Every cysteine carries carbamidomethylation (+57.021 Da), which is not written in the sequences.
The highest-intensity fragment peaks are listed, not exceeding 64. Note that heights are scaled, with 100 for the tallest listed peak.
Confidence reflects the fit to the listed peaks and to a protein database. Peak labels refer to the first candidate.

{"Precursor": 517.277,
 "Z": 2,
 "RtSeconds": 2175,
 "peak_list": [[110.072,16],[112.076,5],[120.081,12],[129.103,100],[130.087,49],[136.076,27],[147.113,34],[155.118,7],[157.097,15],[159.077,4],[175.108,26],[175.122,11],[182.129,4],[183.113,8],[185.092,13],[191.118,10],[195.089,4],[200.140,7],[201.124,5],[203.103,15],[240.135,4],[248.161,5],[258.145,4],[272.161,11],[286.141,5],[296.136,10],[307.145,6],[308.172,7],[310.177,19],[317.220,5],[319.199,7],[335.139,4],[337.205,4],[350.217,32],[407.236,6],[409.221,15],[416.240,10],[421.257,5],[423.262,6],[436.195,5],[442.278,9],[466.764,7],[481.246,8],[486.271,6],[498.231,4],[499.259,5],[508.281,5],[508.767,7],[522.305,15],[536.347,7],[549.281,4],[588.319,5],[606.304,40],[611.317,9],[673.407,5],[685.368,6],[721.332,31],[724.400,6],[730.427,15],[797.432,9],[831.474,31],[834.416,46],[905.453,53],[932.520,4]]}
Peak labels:
mz,ion
175.122,y1 +R
436.195,y3 +CT
549.281,y4 +L
606.304,y5 +G
721.332,y6 +D
834.416,y7 +L
905.453,y8 +A
200.140,b2 +KA
182.129,b2-H2O
183.113,b2-NH3
508.767,p-NH3²⁺
286.141,internal LDG
Peptide call: KALDGLCTR
Confidence: 0.99
Mods: only the fixed ones
Elemental formula: C42H76N14O14S
Calculated mass: 1032.5386 Da
Matched intensity: 25%
Cleavages seen: 7 of 8
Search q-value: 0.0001
Neutral mass: 1032.539 Da
Residues whose order the peaks leave open: C7-T8

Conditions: The origin of the sample is Bombyx mori. The sample: material: whole animal; time: pupa, day 3 post-pupation; stage: pupa. Digestion: trypsin. Instrument used: Orbitrap Exploris 480. Fragmentation used: HCD.